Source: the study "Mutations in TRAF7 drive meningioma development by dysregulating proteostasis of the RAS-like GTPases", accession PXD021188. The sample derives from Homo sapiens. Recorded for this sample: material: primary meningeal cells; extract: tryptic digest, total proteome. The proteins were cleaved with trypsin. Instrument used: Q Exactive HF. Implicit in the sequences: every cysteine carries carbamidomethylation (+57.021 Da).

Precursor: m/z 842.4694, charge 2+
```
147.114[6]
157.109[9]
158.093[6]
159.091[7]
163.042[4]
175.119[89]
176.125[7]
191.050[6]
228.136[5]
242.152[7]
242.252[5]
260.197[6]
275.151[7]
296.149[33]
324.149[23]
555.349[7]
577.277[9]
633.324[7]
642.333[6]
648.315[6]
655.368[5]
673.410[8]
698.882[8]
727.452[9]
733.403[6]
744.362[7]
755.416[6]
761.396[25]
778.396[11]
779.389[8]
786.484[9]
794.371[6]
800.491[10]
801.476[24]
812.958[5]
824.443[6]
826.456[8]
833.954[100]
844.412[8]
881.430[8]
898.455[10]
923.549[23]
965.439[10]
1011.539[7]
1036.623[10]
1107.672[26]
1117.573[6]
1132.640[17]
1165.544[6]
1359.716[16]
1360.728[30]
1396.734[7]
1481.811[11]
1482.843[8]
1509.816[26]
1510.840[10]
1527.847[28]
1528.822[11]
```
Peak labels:
y1-H2O+: 157.11
y1-NH3+: 158.09
y1+: 175.12
internal-QL: 242.15
b4+: 577.28
b11-H2O++: 633.32
b11++: 642.33
b5+: 648.32
y6+: 673.41
b12++: 698.88
a6+: 733.40
b6-NH3+: 744.36
b13++: 755.42
b6+: 761.40
y7+: 786.48
precursor-NH3++: 833.95
b7-NH3+: 881.43
b7+: 898.46
y8+: 923.55
b8+: 1011.54
y9+: 1036.62
y10+: 1107.67
b12+: 1396.73
b13+: 1509.82
y13+: 1527.85
Potential peptides:
- RYQEALHLGSQLLR	0.99
PTMs: none; Elemental formula: C74H122N24O21; Calculated monoisotopic mass: 1682.9216 Da; Explained intensity: 57%; Backbone bonds with an ion: 9 of 13; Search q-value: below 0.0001; Observed mass: 1682.924 Da; Order not fixed by the main ion series: Y2-E4, G9-Q11